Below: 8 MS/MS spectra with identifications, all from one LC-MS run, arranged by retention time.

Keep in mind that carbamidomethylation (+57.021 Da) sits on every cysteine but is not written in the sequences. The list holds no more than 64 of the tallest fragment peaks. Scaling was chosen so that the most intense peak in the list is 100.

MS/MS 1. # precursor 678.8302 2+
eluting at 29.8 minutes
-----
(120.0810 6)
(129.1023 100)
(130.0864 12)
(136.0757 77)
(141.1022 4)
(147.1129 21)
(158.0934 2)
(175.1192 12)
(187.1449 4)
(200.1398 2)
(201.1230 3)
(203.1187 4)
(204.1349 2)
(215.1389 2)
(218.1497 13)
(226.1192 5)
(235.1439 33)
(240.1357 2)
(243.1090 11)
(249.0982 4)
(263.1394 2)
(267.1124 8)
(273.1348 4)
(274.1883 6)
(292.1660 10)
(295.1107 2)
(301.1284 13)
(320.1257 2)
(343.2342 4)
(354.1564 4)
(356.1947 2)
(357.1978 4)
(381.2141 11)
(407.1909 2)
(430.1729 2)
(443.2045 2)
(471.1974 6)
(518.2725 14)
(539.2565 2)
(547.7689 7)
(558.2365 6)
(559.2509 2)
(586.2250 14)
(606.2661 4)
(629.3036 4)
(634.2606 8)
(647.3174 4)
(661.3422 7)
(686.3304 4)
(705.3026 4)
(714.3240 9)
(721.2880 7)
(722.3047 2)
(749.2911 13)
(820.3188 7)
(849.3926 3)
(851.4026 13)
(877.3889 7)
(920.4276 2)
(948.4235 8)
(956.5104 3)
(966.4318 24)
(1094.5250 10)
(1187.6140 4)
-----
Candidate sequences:
1. VYKDGFEHYAK | very high
Mods: none
Calculated monoisotopic mass: 1355.6510 Da
Share of listed intensity explained: 69%
Bonds covered: 9 of 10
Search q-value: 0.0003
Species: Treponema denticola
Measured neutral mass: 1355.646 Da
Order not shown by the fragments: G5-F6
Annotated peaks:
-----
(120.0810 6) = F immonium
(129.1023 100) = y1-H2O
(130.0864 12) = y1-NH3
(136.0757 77) = Y immonium
(141.1022 4) = ?
(147.1129 21) = y1
(158.0934 2) = ?
(175.1192 12) = ?
(187.1449 4) = ?
(200.1398 2) = y2-H2O
(201.1230 3) = y2-NH3
(203.1187 4) = ?
(204.1349 2) = ?
(215.1389 2) = ?
(218.1497 13) = y2
(226.1192 5) = ?
(235.1439 33) = a2
(240.1357 2) = ?
(243.1090 11) = ?
(249.0982 4) = ?
(263.1394 2) = b2
(267.1124 8) = ?
(273.1348 4) = int(HY-CO)
(274.1883 6) = ?
(292.1660 10) = int(YK)
(295.1107 2) = ?
(301.1284 13) = int(HY)
(320.1257 2) = int(DGF)
(343.2342 4) = ?
(354.1564 4) = ?
(356.1947 2) = ?
(357.1978 4) = ?
(381.2141 11) = y3
(407.1909 2) = int(YKD)
(430.1729 2) = int(EHY)
(443.2045 2) = ?
(471.1974 6) = int(GFEH)
(518.2725 14) = y4
(539.2565 2) = y9-NH3++
(547.7689 7) = y9++
(558.2365 6) = ?
(559.2509 2) = ?
(586.2250 14) = ?
(606.2661 4) = ?
(629.3036 4) = y10++
(634.2606 8) = ?
(647.3174 4) = y5
(661.3422 7) = ?
(686.3304 4) = ?
(705.3026 4) = ?
(714.3240 9) = ?
(721.2880 7) = ?
(722.3047 2) = ?
(749.2911 13) = ?
(820.3188 7) = ?
(849.3926 3) = ?
(851.4026 13) = y7
(877.3889 7) = ?
(920.4276 2) = ?
(948.4235 8) = y8-H2O
(956.5104 3) = ?
(966.4318 24) = y8
(1094.5250 10) = y9
(1187.6140 4) = ?
-----

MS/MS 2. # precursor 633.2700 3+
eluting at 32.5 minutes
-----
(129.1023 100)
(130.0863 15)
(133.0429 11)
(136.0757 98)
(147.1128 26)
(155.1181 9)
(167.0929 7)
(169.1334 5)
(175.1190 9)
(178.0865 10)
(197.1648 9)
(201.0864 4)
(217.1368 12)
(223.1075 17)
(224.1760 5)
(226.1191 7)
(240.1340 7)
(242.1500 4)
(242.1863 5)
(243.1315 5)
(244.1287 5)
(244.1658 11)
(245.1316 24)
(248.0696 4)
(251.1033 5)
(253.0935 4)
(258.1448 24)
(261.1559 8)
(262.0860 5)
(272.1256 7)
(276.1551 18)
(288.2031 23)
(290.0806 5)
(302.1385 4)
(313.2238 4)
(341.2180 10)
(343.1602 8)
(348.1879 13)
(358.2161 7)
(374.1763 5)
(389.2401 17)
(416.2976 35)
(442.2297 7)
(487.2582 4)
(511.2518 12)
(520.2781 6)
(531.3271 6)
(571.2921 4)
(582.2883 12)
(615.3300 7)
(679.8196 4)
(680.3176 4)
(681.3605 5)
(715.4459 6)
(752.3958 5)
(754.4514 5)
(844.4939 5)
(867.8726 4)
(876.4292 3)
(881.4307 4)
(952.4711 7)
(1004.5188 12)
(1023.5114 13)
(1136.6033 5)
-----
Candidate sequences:
1. YSCECGHCEALDLRK | very high
Mods: only the fixed ones
Calculated monoisotopic mass: 1896.7917 Da
Share of listed intensity explained: 47%
Bonds covered: 10 of 14
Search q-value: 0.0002
Species: Treponema denticola
Measured neutral mass: 1896.788 Da
Order not shown by the fragments: C3-E4, C5-G6, A10-L11, L13-R14
Annotated peaks:
-----
(129.1023 100) = y1-H2O
(130.0863 15) = y1-NH3
(133.0429 11) = C(cam) immonium
(136.0757 98) = Y immonium
(147.1128 26) = y1
(155.1181 9) = ?
(167.0929 7) = ?
(169.1334 5) = ?
(175.1190 9) = ?
(178.0865 10) = ?
(197.1648 9) = ?
(201.0864 4) = ?
(217.1368 12) = ?
(223.1075 17) = a2
(224.1760 5) = ?
(226.1191 7) = ?
(240.1340 7) = ?
(242.1500 4) = ?
(242.1863 5) = ?
(243.1315 5) = ?
(244.1287 5) = ?
(244.1658 11) = ?
(245.1316 24) = ?
(248.0696 4) = ?
(251.1033 5) = b2
(253.0935 4) = ?
(258.1448 24) = ?
(261.1559 8) = ?
(262.0860 5) = ?
(272.1256 7) = ?
(276.1551 18) = ?
(288.2031 23) = ?
(290.0806 5) = ?
(302.1385 4) = ?
(313.2238 4) = ?
(341.2180 10) = ?
(343.1602 8) = ?
(348.1879 13) = ?
(358.2161 7) = ?
(374.1763 5) = ?
(389.2401 17) = ?
(416.2976 35) = y3
(442.2297 7) = ?
(487.2582 4) = ?
(511.2518 12) = ?
(520.2781 6) = ?
(531.3271 6) = y4
(571.2921 4) = y9++
(582.2883 12) = ?
(615.3300 7) = ?
(679.8196 4) = y11++
(680.3176 4) = y11++ 13C
(681.3605 5) = ?
(715.4459 6) = y6
(752.3958 5) = ?
(754.4514 5) = ?
(844.4939 5) = y7
(867.8726 4) = y14++
(876.4292 3) = ?
(881.4307 4) = ?
(952.4711 7) = ?
(1004.5188 12) = y8
(1023.5114 13) = ?
(1136.6033 5) = ?
-----

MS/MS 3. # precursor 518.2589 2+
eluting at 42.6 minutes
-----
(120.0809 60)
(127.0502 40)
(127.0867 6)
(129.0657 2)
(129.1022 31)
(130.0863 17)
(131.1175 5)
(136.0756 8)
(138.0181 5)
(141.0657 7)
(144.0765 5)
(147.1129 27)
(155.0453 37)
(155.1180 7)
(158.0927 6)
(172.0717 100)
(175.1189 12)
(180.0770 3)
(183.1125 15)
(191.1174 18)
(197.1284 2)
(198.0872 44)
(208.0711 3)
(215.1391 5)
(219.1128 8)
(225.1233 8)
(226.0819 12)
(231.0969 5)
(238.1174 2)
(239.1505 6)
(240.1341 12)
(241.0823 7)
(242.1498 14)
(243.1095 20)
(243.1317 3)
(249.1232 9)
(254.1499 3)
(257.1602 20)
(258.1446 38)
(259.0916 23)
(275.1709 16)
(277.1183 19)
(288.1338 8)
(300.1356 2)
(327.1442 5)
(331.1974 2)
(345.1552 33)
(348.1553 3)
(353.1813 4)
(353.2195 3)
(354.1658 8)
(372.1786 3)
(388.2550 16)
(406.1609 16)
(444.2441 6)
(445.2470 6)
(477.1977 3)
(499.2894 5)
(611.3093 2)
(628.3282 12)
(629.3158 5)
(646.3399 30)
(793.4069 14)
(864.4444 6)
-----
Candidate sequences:
1. GNAFEELQK | very high
Mods: none
Calculated monoisotopic mass: 1034.5033 Da
Share of listed intensity explained: 71%
Bonds covered: 6 of 8
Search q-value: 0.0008
Species: Treponema denticola
Measured neutral mass: 1034.503 Da
Order not shown by the fragments: G1-N2
Annotated peaks:
-----
(120.0809 60) = F immonium
(127.0502 40) = ?
(127.0867 6) = ?
(129.0657 2) = ?
(129.1022 31) = y1-H2O
(130.0863 17) = y1-NH3
(131.1175 5) = ?
(136.0756 8) = ?
(138.0181 5) = ?
(141.0657 7) = ?
(144.0765 5) = a2
(147.1129 27) = y1
(155.0453 37) = b2-NH3
(155.1180 7) = ?
(158.0927 6) = ?
(172.0717 100) = b2
(175.1189 12) = ?
(180.0770 3) = ?
(183.1125 15) = ?
(191.1174 18) = int(AF-CO)
(197.1284 2) = ?
(198.0872 44) = ?
(208.0711 3) = ?
(215.1391 5) = int(EL-CO)
(219.1128 8) = int(AF)
(225.1233 8) = int(EL-H2O)
(226.0819 12) = b3-NH3
(231.0969 5) = int(EE-CO)
(238.1174 2) = ?
(239.1505 6) = ?
(240.1341 12) = ?
(241.0823 7) = int(EE-H2O)
(242.1498 14) = int(LQ)
(243.1095 20) = b3
(243.1317 3) = int(EL)
(249.1232 9) = int(FE-CO)
(254.1499 3) = ?
(257.1602 20) = y2-H2O
(258.1446 38) = y2-NH3
(259.0916 23) = int(EE)
(275.1709 16) = y2
(277.1183 19) = int(FE)
(288.1338 8) = ?
(300.1356 2) = ?
(327.1442 5) = ?
(331.1974 2) = ?
(345.1552 33) = ?
(348.1553 3) = int(AFE)
(353.1813 4) = ?
(353.2195 3) = ?
(354.1658 8) = int(EEL-H2O)
(372.1786 3) = int(EEL)
(388.2550 16) = y3
(406.1609 16) = int(FEE)
(444.2441 6) = ?
(445.2470 6) = ?
(477.1977 3) = int(AFEE)
(499.2894 5) = y4-H2O
(611.3093 2) = ?
(628.3282 12) = y5-H2O
(629.3158 5) = y5-NH3
(646.3399 30) = y5
(793.4069 14) = y6
(864.4444 6) = y7
-----

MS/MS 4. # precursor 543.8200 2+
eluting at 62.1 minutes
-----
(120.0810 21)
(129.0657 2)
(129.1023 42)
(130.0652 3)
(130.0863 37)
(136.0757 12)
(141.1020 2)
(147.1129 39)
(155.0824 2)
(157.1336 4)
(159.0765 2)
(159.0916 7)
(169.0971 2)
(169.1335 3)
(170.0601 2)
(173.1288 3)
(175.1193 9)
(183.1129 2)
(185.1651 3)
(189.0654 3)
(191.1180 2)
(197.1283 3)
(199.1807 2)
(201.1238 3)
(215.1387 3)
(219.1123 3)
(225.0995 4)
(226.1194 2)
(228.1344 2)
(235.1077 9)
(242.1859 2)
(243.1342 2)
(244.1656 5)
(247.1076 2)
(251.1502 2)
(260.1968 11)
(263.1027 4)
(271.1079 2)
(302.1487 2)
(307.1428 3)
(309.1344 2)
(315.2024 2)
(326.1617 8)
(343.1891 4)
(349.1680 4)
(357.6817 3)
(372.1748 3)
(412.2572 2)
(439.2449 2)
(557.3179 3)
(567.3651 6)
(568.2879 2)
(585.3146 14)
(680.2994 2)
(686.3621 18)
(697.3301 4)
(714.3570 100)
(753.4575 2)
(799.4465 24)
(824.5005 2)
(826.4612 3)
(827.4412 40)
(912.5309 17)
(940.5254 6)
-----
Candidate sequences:
1. WRIEEIIK | very high
Mods: none
Calculated monoisotopic mass: 1085.6233 Da
Share of listed intensity explained: 73%
Bonds covered: 5 of 7
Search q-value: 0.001
Species: Treponema denticola
Measured neutral mass: 1085.625 Da
Order not shown by the fragments: W1-R2, I3-E4
Annotated peaks:
-----
(120.0810 21) = ?
(129.0657 2) = ?
(129.1023 42) = y1-H2O
(130.0652 3) = ?
(130.0863 37) = y1-NH3
(136.0757 12) = ?
(141.1020 2) = ?
(147.1129 39) = y1
(155.0824 2) = ?
(157.1336 4) = ?
(159.0765 2) = ?
(159.0916 7) = W immonium
(169.0971 2) = ?
(169.1335 3) = ?
(170.0601 2) = ?
(173.1288 3) = ?
(175.1193 9) = ?
(183.1129 2) = ?
(185.1651 3) = ?
(189.0654 3) = ?
(191.1180 2) = ?
(197.1283 3) = ?
(199.1807 2) = ?
(201.1238 3) = ?
(215.1387 3) = int(IE-CO)
(219.1123 3) = ?
(225.0995 4) = ?
(226.1194 2) = ?
(228.1344 2) = ?
(235.1077 9) = ?
(242.1859 2) = y2-H2O
(243.1342 2) = int(IE)
(244.1656 5) = ?
(247.1076 2) = ?
(251.1502 2) = ?
(260.1968 11) = y2
(263.1027 4) = ?
(271.1079 2) = ?
(302.1487 2) = ?
(307.1428 3) = ?
(309.1344 2) = ?
(315.2024 2) = ?
(326.1617 8) = b2-NH3
(343.1891 4) = b2
(349.1680 4) = b5-NH3++
(357.6817 3) = b5++
(372.1748 3) = int(IEE)
(412.2572 2) = ?
(439.2449 2) = b3-NH3
(557.3179 3) = a4
(567.3651 6) = ?
(568.2879 2) = b4-NH3
(585.3146 14) = b4
(680.2994 2) = ?
(686.3621 18) = a5
(697.3301 4) = b5-NH3
(714.3570 100) = b5
(753.4575 2) = ?
(799.4465 24) = a6
(824.5005 2) = ?
(826.4612 3) = ?
(827.4412 40) = b6
(912.5309 17) = a7
(940.5254 6) = b7
-----

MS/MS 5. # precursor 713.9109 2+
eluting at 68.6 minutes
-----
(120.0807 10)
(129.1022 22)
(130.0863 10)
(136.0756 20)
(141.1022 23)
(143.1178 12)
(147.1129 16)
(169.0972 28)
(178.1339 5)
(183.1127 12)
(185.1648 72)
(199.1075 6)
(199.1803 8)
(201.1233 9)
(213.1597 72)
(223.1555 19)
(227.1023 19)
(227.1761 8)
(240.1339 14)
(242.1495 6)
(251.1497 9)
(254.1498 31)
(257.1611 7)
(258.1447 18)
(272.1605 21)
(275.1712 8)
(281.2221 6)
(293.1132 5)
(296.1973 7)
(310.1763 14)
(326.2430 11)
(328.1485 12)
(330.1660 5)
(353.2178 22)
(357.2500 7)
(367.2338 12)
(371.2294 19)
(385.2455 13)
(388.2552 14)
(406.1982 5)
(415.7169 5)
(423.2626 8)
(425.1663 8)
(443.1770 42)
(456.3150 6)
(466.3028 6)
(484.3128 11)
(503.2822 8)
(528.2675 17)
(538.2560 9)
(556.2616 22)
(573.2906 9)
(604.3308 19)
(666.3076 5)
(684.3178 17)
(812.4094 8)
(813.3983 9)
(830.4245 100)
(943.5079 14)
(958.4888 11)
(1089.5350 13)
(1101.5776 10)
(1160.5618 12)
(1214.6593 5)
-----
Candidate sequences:
1. VLLSAIPETDLQK | very high
Mods: none
Calculated monoisotopic mass: 1425.8079 Da
Share of listed intensity explained: 69%
Bonds covered: 9 of 12
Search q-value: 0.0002
Species: Treponema denticola
Measured neutral mass: 1425.807 Da
Order not shown by the fragments: V1-L2, S4-A5, P7-E8
Annotated peaks:
-----
(120.0807 10) = ?
(129.1022 22) = y1-H2O
(130.0863 10) = y1-NH3
(136.0756 20) = ?
(141.1022 23) = ?
(143.1178 12) = ?
(147.1129 16) = y1
(169.0972 28) = ?
(178.1339 5) = ?
(183.1127 12) = int(LS-H2O)
(185.1648 72) = a2
(199.1075 6) = int(PE-CO)
(199.1803 8) = int(LL-CO)
(201.1233 9) = int(LS)
(213.1597 72) = b2
(223.1555 19) = ?
(227.1023 19) = int(PE)
(227.1761 8) = int(LL)
(240.1339 14) = ?
(242.1495 6) = int(LQ)
(251.1497 9) = ?
(254.1498 31) = int(LSA-H2O)
(257.1611 7) = y2-H2O
(258.1447 18) = y2-NH3
(272.1605 21) = int(LSA)
(275.1712 8) = y2
(281.2221 6) = ?
(293.1132 5) = ?
(296.1973 7) = ?
(310.1763 14) = ?
(326.2430 11) = b3
(328.1485 12) = int(PET)
(330.1660 5) = int(TDL)
(353.2178 22) = ?
(357.2500 7) = ?
(367.2338 12) = ?
(371.2294 19) = y3-NH3
(385.2455 13) = int(LLSA)
(388.2552 14) = y3
(406.1982 5) = ?
(415.7169 5) = y7++
(423.2626 8) = ?
(425.1663 8) = ?
(443.1770 42) = int(PETD)
(456.3150 6) = a5
(466.3028 6) = b5-H2O
(484.3128 11) = b5
(503.2822 8) = y4
(528.2675 17) = ?
(538.2560 9) = ?
(556.2616 22) = int(PETDL)
(573.2906 9) = ?
(604.3308 19) = y5
(666.3076 5) = ?
(684.3178 17) = int(PETDLQ)
(812.4094 8) = y7-H2O
(813.3983 9) = y7-NH3
(830.4245 100) = y7
(943.5079 14) = y8
(958.4888 11) = ?
(1089.5350 13) = ?
(1101.5776 10) = y10
(1160.5618 12) = ?
(1214.6593 5) = y11
-----

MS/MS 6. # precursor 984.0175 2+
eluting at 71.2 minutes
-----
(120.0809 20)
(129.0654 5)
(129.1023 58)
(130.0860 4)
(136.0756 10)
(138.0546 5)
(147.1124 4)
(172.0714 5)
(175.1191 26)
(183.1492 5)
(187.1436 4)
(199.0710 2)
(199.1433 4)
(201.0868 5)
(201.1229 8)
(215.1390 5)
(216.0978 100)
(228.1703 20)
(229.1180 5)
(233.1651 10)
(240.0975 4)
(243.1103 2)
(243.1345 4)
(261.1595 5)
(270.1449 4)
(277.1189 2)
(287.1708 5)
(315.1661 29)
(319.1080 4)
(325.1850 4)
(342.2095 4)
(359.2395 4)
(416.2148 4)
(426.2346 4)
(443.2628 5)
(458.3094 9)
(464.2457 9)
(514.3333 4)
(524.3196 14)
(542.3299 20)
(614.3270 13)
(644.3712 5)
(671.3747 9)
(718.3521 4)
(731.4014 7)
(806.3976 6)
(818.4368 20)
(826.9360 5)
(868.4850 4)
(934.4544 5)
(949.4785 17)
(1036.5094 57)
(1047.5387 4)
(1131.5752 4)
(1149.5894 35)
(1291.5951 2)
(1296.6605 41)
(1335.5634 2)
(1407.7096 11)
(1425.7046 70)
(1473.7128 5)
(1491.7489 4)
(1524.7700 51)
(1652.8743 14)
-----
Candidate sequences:
1. TNVKVEFLSMSSGEVLAR | very high
Mods: none
Calculated monoisotopic mass: 1966.0194 Da
Share of listed intensity explained: 75%
Bonds covered: 14 of 17
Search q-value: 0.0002
Species: Treponema denticola
Measured neutral mass: 1966.020 Da
Order not shown by the fragments: T1-N2, G13-E14, L16-A17
Annotated peaks:
-----
(120.0809 20) = F immonium
(129.0654 5) = ?
(129.1023 58) = ?
(130.0860 4) = ?
(136.0756 10) = ?
(138.0546 5) = ?
(147.1124 4) = ?
(172.0714 5) = ?
(175.1191 26) = y1
(183.1492 5) = ?
(187.1436 4) = ?
(199.0710 2) = b2-NH3
(199.1433 4) = ?
(201.0868 5) = ?
(201.1229 8) = int(LS)
(215.1390 5) = ?
(216.0978 100) = b2
(228.1703 20) = int(VK)
(229.1180 5) = int(VE)
(233.1651 10) = int(FL-CO)
(240.0975 4) = ?
(243.1103 2) = ?
(243.1345 4) = ?
(261.1595 5) = int(FL)
(270.1449 4) = ?
(277.1189 2) = int(EF)
(287.1708 5) = a3
(315.1661 29) = b3
(319.1080 4) = ?
(325.1850 4) = ?
(342.2095 4) = y3-NH3
(359.2395 4) = y3
(416.2148 4) = ?
(426.2346 4) = b4-NH3
(443.2628 5) = b4
(458.3094 9) = y4
(464.2457 9) = ?
(514.3333 4) = a5
(524.3196 14) = b5-H2O
(542.3299 20) = b5
(614.3270 13) = ?
(644.3712 5) = y6
(671.3747 9) = b6
(718.3521 4) = ?
(731.4014 7) = y7
(806.3976 6) = ?
(818.4368 20) = b7
(826.9360 5) = y15++
(868.4850 4) = ?
(934.4544 5) = ?
(949.4785 17) = y9
(1036.5094 57) = y10
(1047.5387 4) = ?
(1131.5752 4) = b10-H2O
(1149.5894 35) = b10
(1291.5951 2) = ?
(1296.6605 41) = y12
(1335.5634 2) = ?
(1407.7096 11) = ?
(1425.7046 70) = y13
(1473.7128 5) = ?
(1491.7489 4) = ?
(1524.7700 51) = y14
(1652.8743 14) = y15
-----

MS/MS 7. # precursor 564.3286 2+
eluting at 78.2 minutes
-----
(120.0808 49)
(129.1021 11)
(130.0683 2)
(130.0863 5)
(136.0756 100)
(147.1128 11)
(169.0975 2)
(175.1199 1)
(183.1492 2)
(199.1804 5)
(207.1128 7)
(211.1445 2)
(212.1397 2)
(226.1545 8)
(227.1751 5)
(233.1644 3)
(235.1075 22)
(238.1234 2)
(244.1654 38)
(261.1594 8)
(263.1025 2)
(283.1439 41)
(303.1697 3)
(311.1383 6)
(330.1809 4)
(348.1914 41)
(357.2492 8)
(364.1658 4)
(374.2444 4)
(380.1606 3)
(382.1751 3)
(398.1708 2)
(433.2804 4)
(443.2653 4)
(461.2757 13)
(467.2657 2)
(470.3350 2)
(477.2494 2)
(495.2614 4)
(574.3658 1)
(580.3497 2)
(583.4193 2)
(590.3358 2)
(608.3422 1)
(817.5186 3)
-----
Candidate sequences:
1. YFSFIIIPK | very high
Mods: none
Calculated monoisotopic mass: 1126.6427 Da
Share of listed intensity explained: 93%
Bonds covered: 7 of 8
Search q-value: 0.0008
Species: Treponema denticola
Measured neutral mass: 1126.643 Da
Order not shown by the fragments: Y1-F2
Annotated peaks:
-----
(120.0808 49) = F immonium
(129.1021 11) = y1-H2O
(130.0683 2) = ?
(130.0863 5) = y1-NH3
(136.0756 100) = Y immonium
(147.1128 11) = y1
(169.0975 2) = ?
(175.1199 1) = ?
(183.1492 2) = int(IP-CO)
(199.1804 5) = int(II-CO)
(207.1128 7) = int(FS-CO)
(211.1445 2) = int(IP)
(212.1397 2) = ?
(226.1545 8) = y2-H2O
(227.1751 5) = int(II)
(233.1644 3) = int(FI-CO)
(235.1075 22) = int(FS)
(238.1234 2) = ?
(244.1654 38) = y2
(261.1594 8) = int(FI)
(263.1025 2) = ?
(283.1439 41) = a2
(303.1697 3) = ?
(311.1383 6) = b2
(330.1809 4) = int(SFI-H2O)
(348.1914 41) = int(SFI)
(357.2492 8) = y3
(364.1658 4) = int(FSF-H2O)
(374.2444 4) = int(FII)
(380.1606 3) = b3-H2O
(382.1751 3) = int(FSF)
(398.1708 2) = b3
(433.2804 4) = ?
(443.2653 4) = ?
(461.2757 13) = int(SFII)
(467.2657 2) = ?
(470.3350 2) = y4
(477.2494 2) = ?
(495.2614 4) = int(FSFI)
(574.3658 1) = ?
(580.3497 2) = ?
(583.4193 2) = y5
(590.3358 2) = ?
(608.3422 1) = ?
(817.5186 3) = y7
-----

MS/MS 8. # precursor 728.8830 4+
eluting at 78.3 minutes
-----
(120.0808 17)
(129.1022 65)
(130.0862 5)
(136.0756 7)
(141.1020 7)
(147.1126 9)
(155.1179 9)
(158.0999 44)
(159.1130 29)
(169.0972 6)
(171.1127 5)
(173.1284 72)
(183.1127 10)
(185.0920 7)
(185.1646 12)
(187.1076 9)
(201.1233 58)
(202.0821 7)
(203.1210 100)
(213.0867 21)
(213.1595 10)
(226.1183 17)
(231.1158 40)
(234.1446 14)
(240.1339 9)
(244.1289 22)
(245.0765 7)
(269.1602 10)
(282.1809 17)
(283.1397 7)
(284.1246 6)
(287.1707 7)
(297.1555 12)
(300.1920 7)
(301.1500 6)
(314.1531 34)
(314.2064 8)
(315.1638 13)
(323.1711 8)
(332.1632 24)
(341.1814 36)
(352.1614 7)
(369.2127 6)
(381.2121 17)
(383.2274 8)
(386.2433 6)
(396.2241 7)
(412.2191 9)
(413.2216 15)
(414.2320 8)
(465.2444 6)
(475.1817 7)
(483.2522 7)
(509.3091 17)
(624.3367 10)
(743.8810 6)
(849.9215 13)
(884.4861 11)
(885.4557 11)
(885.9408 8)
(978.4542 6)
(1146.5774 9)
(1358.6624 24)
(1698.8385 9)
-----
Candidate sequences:
1. MVTVLSVGGSIVAPDKPDFDFLDKFSK | very high
Mods: none
Calculated monoisotopic mass: 2911.5041 Da
Share of listed intensity explained: 58%
Bonds covered: 13 of 26
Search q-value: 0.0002
Species: Treponema denticola
Measured neutral mass: 2911.503 Da
Order not shown by the fragments: M1-V2, V4-A13, P14-D15, P17-D18, F19-D20
Annotated peaks:
-----
(120.0808 17) = F immonium
(129.1022 65) = y1-H2O
(130.0862 5) = y1-NH3
(136.0756 7) = ?
(141.1020 7) = ?
(147.1126 9) = y1
(155.1179 9) = ?
(158.0999 44) = ?
(159.1130 29) = ?
(169.0972 6) = ?
(171.1127 5) = ?
(173.1284 72) = ?
(183.1127 10) = ?
(185.0920 7) = ?
(185.1646 12) = ?
(187.1076 9) = ?
(201.1233 58) = ?
(202.0821 7) = int(GGS)
(203.1210 100) = a2
(213.0867 21) = ?
(213.1595 10) = ?
(226.1183 17) = int(SVG-H2O)
(231.1158 40) = b2
(234.1446 14) = y2
(240.1339 9) = ?
(244.1289 22) = int(SVG)
(245.0765 7) = ?
(269.1602 10) = ?
(282.1809 17) = int(VTV-H2O)
(283.1397 7) = ?
(284.1246 6) = int(APD)
(287.1707 7) = ?
(297.1555 12) = ?
(300.1920 7) = int(VTV)
(301.1500 6) = int(SVGG)
(314.1531 34) = b3-H2O
(314.2064 8) = int(TVL)
(315.1638 13) = int(GGSI)
(323.1711 8) = ?
(332.1632 24) = b3
(341.1814 36) = int(PDK)
(352.1614 7) = ?
(369.2127 6) = y6++
(381.2121 17) = y3
(383.2274 8) = ?
(386.2433 6) = ?
(396.2241 7) = ?
(412.2191 9) = int(APDK)
(413.2216 15) = b4-H2O
(414.2320 8) = ?
(465.2444 6) = ?
(475.1817 7) = int(PDFD)
(483.2522 7) = ?
(509.3091 17) = y4
(624.3367 10) = y5
(743.8810 6) = y12++
(849.9215 13) = y14++
(884.4861 11) = y7
(885.4557 11) = ?
(885.9408 8) = ?
(978.4542 6) = ?
(1146.5774 9) = y9
(1358.6624 24) = y11
(1698.8385 9) = y14
-----

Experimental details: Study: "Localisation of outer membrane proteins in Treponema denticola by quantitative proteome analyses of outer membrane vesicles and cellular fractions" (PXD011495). Sample from Treponema denticola ATCC 35405. Proteins were subjected to digestion with trypsin. Analysis was carried out on Q Exactive.